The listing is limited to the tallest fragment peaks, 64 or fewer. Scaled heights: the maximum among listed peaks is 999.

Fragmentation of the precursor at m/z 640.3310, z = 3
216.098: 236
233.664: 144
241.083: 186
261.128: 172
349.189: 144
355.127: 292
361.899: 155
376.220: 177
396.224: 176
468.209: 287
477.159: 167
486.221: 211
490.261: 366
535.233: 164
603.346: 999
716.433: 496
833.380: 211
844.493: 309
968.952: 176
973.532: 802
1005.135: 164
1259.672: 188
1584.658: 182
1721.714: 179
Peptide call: EENILM(+15.99)SIEQLLNGATK 99%
Mods: oxidation on M6
Share of listed intensity explained: 68%
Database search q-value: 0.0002
From protein: Nucleoporin NIC96 (NIC96, P34077)
Residues: 118-134
Taxon: Saccharomyces cerevisiae
Precursor neutral mass: 1917.971 Da
Order not shown by the fragments: E1-I4, L5-S7, G14-K17
Peak labels: 241.083 = b2-18, 261.128 = internal LM(+15.99), 355.127 = b3-18, 376.220 = y4, 468.209 = b4-18, 486.221 = b4, 490.261 = y5, 603.346 = y6, 716.433 = y7, 833.380 = b7, 844.493 = y8, 973.532 = y9

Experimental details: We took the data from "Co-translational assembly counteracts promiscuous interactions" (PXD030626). Sample organism: Saccharomyces cerevisiae. Conditions of this sample: material: affinity pull-down eluate. Enzymatic digestion was performed using trypsin. The mass spectrometer was Orbitrap Fusion Lumos. Fragments with a clear isotope pattern were recalculated as singly charged ions.